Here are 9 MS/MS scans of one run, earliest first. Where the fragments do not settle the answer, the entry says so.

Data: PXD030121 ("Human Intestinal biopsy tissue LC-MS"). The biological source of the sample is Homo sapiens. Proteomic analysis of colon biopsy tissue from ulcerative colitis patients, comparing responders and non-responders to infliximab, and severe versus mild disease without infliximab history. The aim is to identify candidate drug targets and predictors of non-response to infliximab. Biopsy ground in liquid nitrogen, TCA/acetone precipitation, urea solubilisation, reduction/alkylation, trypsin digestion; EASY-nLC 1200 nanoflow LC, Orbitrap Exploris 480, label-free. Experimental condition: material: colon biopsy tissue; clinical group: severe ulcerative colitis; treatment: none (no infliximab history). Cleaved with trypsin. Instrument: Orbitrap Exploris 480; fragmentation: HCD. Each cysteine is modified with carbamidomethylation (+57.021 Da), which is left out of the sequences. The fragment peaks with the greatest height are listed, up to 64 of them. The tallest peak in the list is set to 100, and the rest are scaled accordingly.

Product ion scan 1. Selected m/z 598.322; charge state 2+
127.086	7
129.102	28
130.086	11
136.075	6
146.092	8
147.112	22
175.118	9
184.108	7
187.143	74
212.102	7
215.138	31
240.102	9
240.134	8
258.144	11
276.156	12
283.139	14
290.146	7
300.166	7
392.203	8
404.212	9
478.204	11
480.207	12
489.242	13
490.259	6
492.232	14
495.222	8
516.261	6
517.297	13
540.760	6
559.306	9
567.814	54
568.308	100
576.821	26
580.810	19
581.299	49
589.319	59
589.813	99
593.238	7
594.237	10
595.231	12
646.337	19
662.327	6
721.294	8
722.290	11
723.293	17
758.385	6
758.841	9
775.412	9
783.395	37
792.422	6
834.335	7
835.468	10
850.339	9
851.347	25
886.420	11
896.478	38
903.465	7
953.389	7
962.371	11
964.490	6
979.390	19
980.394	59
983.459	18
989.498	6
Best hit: QK(+43.01)LHELQEK
P(correct): 90%
Alternative assignments: none found
Explained intensity: 35%
Interpreted peaks: 129.10 y1-H2O, 130.09 y1-NH3, 147.11 y1, 258.14 y2-H2O, 276.16 y2, 283.14 b2-NH3, 300.17 b2, 392.20 y6^2, 404.21 y3, 516.26 b8-H2O^2, 517.30 y4, 589.32 precursor-H2O^2, 589.81 precursor-NH3^2, 646.34 y5, 662.33 b5-NH3, 775.41 b6-NH3, 783.40 y6, 896.48 y7, 903.47 b7-NH3

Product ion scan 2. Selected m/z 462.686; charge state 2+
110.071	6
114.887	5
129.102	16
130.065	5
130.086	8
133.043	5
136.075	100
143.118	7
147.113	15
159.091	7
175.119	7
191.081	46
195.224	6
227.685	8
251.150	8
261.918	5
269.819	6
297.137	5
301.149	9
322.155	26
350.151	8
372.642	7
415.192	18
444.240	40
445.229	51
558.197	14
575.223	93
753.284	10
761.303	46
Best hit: YWCND(-18.01)GK
P(correct): 85%
Alternative assignments: none found
Explained intensity: 63%
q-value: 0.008
Interpreted peaks: 129.10 y1-H2O, 130.09 y1-NH3, 133.04 immonium C(cam), 136.08 immonium Y, 147.11 y1, 159.09 immonium W, 301.15 y3, 322.16 a2, 350.15 b2, 372.64 y6-NH3^2, 415.19 y4, 558.20 y5-NH3, 575.22 y5, 761.30 y6

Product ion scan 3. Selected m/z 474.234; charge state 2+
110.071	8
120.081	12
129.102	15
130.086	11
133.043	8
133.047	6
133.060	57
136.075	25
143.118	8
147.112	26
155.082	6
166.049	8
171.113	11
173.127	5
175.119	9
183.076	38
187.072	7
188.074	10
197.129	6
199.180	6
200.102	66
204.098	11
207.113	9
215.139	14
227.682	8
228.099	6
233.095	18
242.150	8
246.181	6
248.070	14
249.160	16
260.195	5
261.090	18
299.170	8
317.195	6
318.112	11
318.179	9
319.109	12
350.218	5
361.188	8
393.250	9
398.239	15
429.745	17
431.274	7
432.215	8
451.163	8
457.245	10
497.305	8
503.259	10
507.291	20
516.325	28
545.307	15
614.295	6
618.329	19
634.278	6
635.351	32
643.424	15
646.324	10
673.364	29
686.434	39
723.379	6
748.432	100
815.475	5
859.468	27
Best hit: VALNVSCAN
P(correct): 75%
Alternative assignments: none found
Interpreted peaks: 133.04 immonium C(cam), 133.06 y1, 143.12 a2, 171.11 b2, 187.07 y2-NH3, 204.10 y2, 398.24 b4, 451.16 y4, 497.31 b5

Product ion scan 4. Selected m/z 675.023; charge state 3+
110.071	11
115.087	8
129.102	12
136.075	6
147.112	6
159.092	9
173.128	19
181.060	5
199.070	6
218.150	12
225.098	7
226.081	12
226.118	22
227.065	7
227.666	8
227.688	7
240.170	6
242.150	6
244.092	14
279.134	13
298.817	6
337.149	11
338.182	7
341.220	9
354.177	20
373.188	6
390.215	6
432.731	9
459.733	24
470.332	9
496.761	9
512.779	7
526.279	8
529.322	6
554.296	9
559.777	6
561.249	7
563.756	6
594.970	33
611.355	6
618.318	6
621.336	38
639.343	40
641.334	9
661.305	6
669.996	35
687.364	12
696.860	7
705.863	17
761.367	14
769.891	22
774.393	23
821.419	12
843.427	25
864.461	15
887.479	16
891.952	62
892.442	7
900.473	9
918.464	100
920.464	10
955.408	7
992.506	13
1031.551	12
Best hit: SHLTSLPQQLPSQQLMSK
P(correct): 90%
Alternative assignments: none found
Explained intensity: 38%
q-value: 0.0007
Interpreted peaks: 110.07 immonium H, 129.10 y1-H2O, 147.11 y1, 225.10 b2, 338.18 b3, 354.18 PQQ internal, 373.19 QLM internal, 432.73 b8^2, 459.73 y8^2, 496.76 b9^2, 621.34 b6-H2O, 639.34 b6, 821.42 y7, 864.46 b8, 900.47 y8-H2O, 918.46 y8, 992.51 b9, 1031.55 y9

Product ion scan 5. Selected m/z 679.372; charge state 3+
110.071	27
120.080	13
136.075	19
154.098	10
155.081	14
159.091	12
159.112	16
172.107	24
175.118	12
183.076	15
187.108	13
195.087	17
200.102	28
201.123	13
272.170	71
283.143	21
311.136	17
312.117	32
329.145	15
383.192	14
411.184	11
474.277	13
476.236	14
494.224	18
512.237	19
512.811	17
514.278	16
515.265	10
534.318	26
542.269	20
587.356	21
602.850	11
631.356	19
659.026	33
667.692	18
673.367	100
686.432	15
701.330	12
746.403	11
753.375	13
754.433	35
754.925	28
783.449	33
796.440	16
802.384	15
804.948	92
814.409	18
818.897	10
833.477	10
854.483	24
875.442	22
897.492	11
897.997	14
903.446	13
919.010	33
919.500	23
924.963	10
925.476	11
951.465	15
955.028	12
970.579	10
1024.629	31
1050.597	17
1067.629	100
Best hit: QAEVTFVGHPGNLVIK(+43.01)QR
P(correct): 85%
Alternative assignments: none found
Explained intensity: 59%
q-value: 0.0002
Interpreted peaks: 110.07 immonium H, 120.08 immonium F, 155.08 PG internal, 172.11 a2, 175.12 y1, 183.08 b2-NH3, 195.09 GH internal, 200.10 b2, 201.12 VT internal, 311.14 b3-H2O, 312.12 b3-NH3, 329.15 b3, 411.18 b4-NH3, 474.28 y3, 476.24 b9-H2O^2, 512.24 b5-NH3, 534.32 y9^2, 587.36 y4, 602.85 y10^2, 631.36 y11^2, 673.37 precursor-H2O^3, 686.43 y5, 754.43 y13^2, 796.44 y14-NH3^2, 804.95 y14^2, 814.41 b8-H2O, 854.48 y15^2, 919.01 y16^2, 951.47 b9-H2O, 970.58 y8, 1050.60 y9-NH3, 1067.63 y9

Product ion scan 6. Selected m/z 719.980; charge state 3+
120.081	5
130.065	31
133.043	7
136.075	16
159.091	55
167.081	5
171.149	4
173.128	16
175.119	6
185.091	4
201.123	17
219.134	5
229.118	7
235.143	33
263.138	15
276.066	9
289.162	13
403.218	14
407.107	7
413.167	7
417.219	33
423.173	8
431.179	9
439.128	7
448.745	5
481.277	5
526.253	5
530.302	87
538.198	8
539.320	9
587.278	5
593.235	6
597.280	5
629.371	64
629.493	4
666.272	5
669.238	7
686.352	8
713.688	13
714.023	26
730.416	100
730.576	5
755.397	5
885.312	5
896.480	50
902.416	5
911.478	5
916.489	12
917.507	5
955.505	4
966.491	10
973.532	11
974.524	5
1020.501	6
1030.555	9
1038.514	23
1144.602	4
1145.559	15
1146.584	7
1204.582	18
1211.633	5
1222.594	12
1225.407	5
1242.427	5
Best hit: VYCDMNTEN(+0.98)GGWTVIQNR
P(correct): 70%
Alternative assignments: VYCDMN(+0.98)TENGGWTVIQNR, probability 25%
Interpreted peaks under the best match: 133.04 immonium C(cam), 136.08 immonium Y, 159.09 immonium W, 173.13 TV-CO internal, 175.12 y1, 201.12 TV internal, 235.14 a2, 263.14 b2, 276.07 CD internal, 289.16 y2, 407.11 CDM internal, 417.22 y3, 423.17 b3, 439.13 YCD internal, 530.30 y4, 538.20 b4, 629.37 y5, 669.24 b5, 730.42 y6, 916.49 y7, 955.51 y8-H2O, 973.53 y8, 1030.56 y9, 1145.56 y10, 1225.41 b11-NH3, 1242.43 b11

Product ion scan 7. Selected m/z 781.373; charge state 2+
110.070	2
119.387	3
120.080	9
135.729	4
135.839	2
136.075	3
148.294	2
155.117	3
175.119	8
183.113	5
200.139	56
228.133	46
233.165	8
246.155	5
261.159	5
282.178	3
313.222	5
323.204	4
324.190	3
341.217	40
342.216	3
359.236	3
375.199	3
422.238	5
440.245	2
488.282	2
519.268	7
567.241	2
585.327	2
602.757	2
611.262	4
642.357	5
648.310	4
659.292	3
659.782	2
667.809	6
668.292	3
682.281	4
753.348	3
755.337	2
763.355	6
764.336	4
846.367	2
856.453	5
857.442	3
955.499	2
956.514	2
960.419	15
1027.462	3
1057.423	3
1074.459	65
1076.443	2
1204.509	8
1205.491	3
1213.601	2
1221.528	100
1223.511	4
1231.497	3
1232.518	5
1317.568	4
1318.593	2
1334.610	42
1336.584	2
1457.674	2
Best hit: NLLFND(-18.01)NTECLAR
P(correct): 80%
Alternative assignments: NLLFNDNT(-18.01)ECLAR, probability 10%
Interpreted peaks under the best match: 120.08 immonium F, 175.12 y1, 200.14 a2, 228.13 b2, 233.17 LF-CO internal, 246.16 y2, 261.16 LF internal, 313.22 a3, 323.20 b3-H2O, 324.19 b3-NH3, 341.22 b3, 342.22 y3-NH3, 359.24 y3, 375.20 LFN internal, 488.28 b4, 519.27 y4, 602.76 y10-NH3^2, 611.26 y10^2, 648.31 y5, 659.29 y11-NH3^2, 667.81 y11^2, 846.37 y7-NH3, 960.42 y8, 1057.42 y9-NH3, 1074.46 y9, 1204.51 y10-NH3, 1221.53 y10, 1334.61 y11

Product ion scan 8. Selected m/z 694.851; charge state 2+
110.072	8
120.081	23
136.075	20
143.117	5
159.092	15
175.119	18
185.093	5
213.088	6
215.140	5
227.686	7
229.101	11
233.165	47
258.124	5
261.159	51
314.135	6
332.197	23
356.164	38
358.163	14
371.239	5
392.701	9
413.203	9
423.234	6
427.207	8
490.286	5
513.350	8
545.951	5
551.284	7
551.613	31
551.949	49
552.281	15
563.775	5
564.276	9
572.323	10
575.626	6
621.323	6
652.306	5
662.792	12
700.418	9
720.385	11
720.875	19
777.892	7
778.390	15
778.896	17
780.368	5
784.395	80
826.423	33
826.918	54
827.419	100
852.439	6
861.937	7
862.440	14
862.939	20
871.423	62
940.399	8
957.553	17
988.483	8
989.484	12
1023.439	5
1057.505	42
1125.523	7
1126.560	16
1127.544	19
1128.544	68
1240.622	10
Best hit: FLAWSPDNSPVR
P(correct): 99%
Alternative assignments: none found
Explained intensity: 38%
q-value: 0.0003
Interpreted peaks: 120.08 immonium F, 159.09 immonium W, 175.12 y1, 233.17 a2, 261.16 b2, 332.20 b3, 371.24 y3, 392.70 y7^2, 427.21 y8-H2O^2, 621.32 y11^2, 784.40 y7, 871.42 y8, 1057.51 y9, 1128.54 y10

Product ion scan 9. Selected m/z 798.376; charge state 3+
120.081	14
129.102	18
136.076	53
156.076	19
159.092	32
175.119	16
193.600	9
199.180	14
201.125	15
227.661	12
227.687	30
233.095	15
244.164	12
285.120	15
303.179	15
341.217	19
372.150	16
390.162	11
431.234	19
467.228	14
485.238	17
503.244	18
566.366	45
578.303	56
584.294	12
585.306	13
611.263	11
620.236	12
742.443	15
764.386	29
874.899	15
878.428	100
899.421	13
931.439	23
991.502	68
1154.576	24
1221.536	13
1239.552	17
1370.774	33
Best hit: SSQSLVYSDGNTYLNWFQQR
P(correct): 99%
Alternative assignments: none found
Explained intensity: 62%
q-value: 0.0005
Interpreted peaks: 120.08 immonium F, 136.08 immonium Y, 159.09 immonium W, 175.12 y1, 201.13 SL internal, 285.12 b3-H2O, 303.18 y2, 372.15 b4-H2O, 390.16 b4, 431.23 y3, 485.24 b5-H2O, 503.24 b5, 578.30 y4, 584.29 b6-H2O, 764.39 y5, 878.43 y6, 991.50 y7, 1154.58 y8, 1221.54 b12-H2O, 1239.55 b12